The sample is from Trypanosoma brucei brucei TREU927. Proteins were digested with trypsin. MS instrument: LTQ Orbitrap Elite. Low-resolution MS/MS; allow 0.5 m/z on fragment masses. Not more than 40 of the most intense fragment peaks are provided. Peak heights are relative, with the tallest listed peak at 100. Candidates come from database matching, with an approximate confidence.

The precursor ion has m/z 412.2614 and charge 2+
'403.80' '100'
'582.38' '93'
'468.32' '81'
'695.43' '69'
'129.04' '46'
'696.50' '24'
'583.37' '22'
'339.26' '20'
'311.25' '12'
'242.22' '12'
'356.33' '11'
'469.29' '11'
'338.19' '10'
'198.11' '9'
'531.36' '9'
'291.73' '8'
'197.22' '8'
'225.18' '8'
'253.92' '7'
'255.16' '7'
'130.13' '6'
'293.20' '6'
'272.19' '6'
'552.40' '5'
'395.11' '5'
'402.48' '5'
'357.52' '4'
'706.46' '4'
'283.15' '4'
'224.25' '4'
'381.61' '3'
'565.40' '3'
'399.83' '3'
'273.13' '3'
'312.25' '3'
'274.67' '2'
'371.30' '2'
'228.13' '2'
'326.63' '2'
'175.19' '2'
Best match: KLNPVPR (confident)
Formula: C37H66N12O9; Calculated mass: 822.5076 Da; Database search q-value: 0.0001; Protein match: Rhodanese domain-containing protein (Tb09.160.5050, Q38EP7); Protein positions: 68-74; Organism: Trypanosoma brucei; Residues whose order the peaks leave open: none
Peak assignments:
175.19  y1
224.25  b2-18
225.18  b2-17
242.22  b2
272.19  y2
291.73  y5^2
338.19  b3-18
339.26  b3-17
356.33  b3
371.30  y3
468.32  y4
469.29  y4+i
552.40  b5
565.40  y5-17
582.38  y5
583.37  y5+i
695.43  y6
696.50  y6+i